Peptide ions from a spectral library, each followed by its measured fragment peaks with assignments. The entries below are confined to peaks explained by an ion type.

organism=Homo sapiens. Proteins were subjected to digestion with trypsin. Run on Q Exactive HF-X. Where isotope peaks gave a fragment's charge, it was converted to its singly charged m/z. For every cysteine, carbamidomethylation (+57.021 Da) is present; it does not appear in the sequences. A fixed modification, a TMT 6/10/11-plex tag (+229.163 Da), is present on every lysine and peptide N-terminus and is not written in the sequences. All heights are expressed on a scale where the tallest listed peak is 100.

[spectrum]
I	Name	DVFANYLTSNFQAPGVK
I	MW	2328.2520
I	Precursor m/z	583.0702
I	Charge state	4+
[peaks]
[629.420,100] "y4+",
[120.081,92] "imm(F)",
[136.076,75] "imm(Y)",
[776.416,67] "b5+",
[376.277,58] "y1+",
[230.171,55] "tag ion",
[532.367,40] "y3+",
[591.335,36] "b3+",
[662.373,31] "b4+",
[939.479,28] "b6+",
[444.267,23] "b2+",
[475.345,14] "y2+",
[345.198,13] "b1+",
[155.082,13] "internal PG",
[700.458,12] "y5+",
[276.135,7] "internal FQ",
[101.071,7] "imm(Q)",
[202.083,7] "internal SN",
[748.420,6] "a5+",
[1052.565,6] "b7+"
Estimated probability: 99%

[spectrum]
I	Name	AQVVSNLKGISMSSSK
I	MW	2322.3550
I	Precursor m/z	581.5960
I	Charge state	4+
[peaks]
[528.336,100] "b3+",
[230.171,89] "tag ion",
[1355.845,75] "b9+",
[429.267,73] "b2+",
[463.309,49] "y2+",
[637.374,47] "y4+",
[1298.823,42] "b8+",
[550.341,42] "y3+",
[376.277,38] "y1+",
[627.404,35] "b4+",
[855.447,23] "y6+",
[828.478,19] "b6+",
[500.341,18] "a3+",
[714.436,18] "b5+",
[1440.935,17] "a10+",
[1555.962,16] "b11+",
[1537.949,15] "b11-H2O+",
[301.208,14] "b1+",
[1382.811,14] "y9+",
[1468.930,14] "b10+",
[768.415,11] "y5+",
[104.053,10] "imm(M)",
[672.426,9] "internal SNLK",
[1270.828,9] "a8+",
[1338.819,8] "b9-NH3+",
[696.427,8] "b5-H2O+",
[1696.972,8] "y12+",
[415.288,7] "internal KG"
Estimated probability: 99%

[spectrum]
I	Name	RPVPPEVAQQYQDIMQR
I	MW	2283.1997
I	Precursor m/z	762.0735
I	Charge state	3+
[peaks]
[905.543,100] "b6+",
[877.548,40] "a6+",
[1004.612,35] "b7+",
[1075.649,32] "b8+",
[547.304,29] "y4+",
[230.171,28] "tag ion",
[175.119,28] "y1+",
[1203.708,26] "b9+",
[953.453,22] "y7+",
[136.076,21] "imm(Y)",
[554.399,18] "a3+",
[565.368,18] "b3-NH3+",
[976.617,17] "a7+",
[679.447,16] "b4+",
[101.071,16] "imm(Q)",
[1047.654,15] "a8+",
[532.258,14] "y8-H2O++",
[790.389,14] "y6+",
[582.394,13] "b3+",
[1081.512,12] "y8+",
[662.331,12] "y5+",
[776.499,12] "b5+",
[434.219,11] "y3+",
[1175.713,10] "a9+",
[386.273,10] "b1+",
[1280.606,9] "y10+",
[1064.484,8] "y8-NH3+",
[1209.571,8] "y9+",
[1192.547,7] "y9-NH3+"
Estimated probability: 99%

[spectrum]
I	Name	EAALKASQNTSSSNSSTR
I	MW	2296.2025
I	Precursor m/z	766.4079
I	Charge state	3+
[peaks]
[2297.218,100] "p+",
[230.171,43] "tag ion",
[175.120,18] "y1+",
[102.055,9] "imm(E)",
[359.214,8] "b1+",
[971.633,7] "b5+",
[1939.013,7] "y17+",
[1371.803,7] "b9+",
[1257.761,6] "b8+",
[501.288,6] "b3+",
[614.375,6] "b4+",
[1129.701,5] "b7+",
[1326.589,5] "y13+",
[430.250,5] "b2+"
Estimated probability: 99%

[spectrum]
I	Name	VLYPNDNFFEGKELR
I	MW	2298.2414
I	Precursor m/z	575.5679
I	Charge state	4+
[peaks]
[442.324,100] "b2+",
[230.171,82] "tag ion",
[136.076,71] "imm(Y)",
[605.388,69] "b3+",
[329.239,54] "b1+",
[120.081,50] "imm(F)",
[1107.639,36] "y7+",
[175.119,33] "y1+",
[288.204,23] "y2+",
[831.527,23] "y5+",
[960.570,19] "y6+",
[301.244,19] "a1+",
[1254.708,19] "y8+",
[1368.751,14] "y9+",
[212.103,12] "internal PN",
[327.130,12] "internal PND",
[1483.777,9] "y10+",
[414.329,8] "a2+",
[230.078,7] "internal ND"
Estimated probability: 99%

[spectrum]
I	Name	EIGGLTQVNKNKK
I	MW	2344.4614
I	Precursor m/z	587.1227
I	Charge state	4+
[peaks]
[2345.476,100] "p+",
[230.171,28] "tag ion",
[1874.184,12] "y11+",
[359.213,10] "b1+",
[1647.056,9] "y8+",
[1318.881,9] "y5+",
[1417.952,7] "y6+",
[1987.274,6] "y12+",
[376.276,4] "y1+",
[699.427,4] "b5+",
[1546.009,3] "y7+",
[331.219,3] "a1+",
[800.473,3] "b6+",
[472.298,3] "b2+",
[671.429,3] "a5+"
Estimated probability: 99%